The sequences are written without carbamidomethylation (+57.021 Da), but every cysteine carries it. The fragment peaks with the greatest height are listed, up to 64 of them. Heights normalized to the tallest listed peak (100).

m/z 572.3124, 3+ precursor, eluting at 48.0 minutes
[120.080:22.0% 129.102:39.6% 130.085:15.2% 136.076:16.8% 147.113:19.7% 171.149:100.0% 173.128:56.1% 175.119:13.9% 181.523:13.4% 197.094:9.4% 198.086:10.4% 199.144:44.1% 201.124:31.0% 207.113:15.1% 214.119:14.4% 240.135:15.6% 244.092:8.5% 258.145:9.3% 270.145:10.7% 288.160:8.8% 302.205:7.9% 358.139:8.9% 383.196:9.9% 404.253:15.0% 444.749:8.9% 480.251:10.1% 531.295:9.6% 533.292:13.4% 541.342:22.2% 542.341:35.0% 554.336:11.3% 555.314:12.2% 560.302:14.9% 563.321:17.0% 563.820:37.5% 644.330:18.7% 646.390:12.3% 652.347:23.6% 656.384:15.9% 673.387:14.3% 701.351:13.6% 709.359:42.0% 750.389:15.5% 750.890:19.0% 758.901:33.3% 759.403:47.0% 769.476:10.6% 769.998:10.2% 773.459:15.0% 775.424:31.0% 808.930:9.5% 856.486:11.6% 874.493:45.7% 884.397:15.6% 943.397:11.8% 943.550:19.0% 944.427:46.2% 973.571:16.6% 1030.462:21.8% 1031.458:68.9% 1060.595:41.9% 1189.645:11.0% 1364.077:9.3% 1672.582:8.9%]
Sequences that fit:
* VVVNNESVVELEKEK (prob. 99%)
Modifications: none; Molecular formula: C74H127N19O27; Error: +0.3 ppm; Cleavages seen: 12 of 14; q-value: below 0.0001; Protein: Embryo defective 1703 (KIW84_045466, A0A9D4XNW4); Species: Pisum sativum; Neutral mass: 1713.915 Da; Residues whose order the peaks leave open: K13-E14
What each peak is:
mz,ion
147.113,y1+
404.253,y3+
533.292,y4+
646.390,y5+
775.424,y6+
874.493,y7+
973.571,y8+
1060.595,y9+
1189.645,y10+
652.347,y11++
709.359,y12++
758.901,y13++
199.144,b2+
129.102,y1-H2O+
130.085,y1-NH3+
258.145,y2-H2O+
856.486,y7-H2O+
750.389,y13-NH3++
171.149,a2+
358.139,NNE internal
750.890,y13-NH3++ isotope
759.403,y13++ isotope

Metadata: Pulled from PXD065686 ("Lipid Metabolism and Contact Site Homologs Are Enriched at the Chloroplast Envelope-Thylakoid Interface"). The sample was taken from Lathyrus oleraceus. Sample conditions: material: chloroplast membrane fraction; extract: sucrose gradient membrane fraction, in-gel tryptic digest. Protease used: trypsin. The instrument was Orbitrap Eclipse.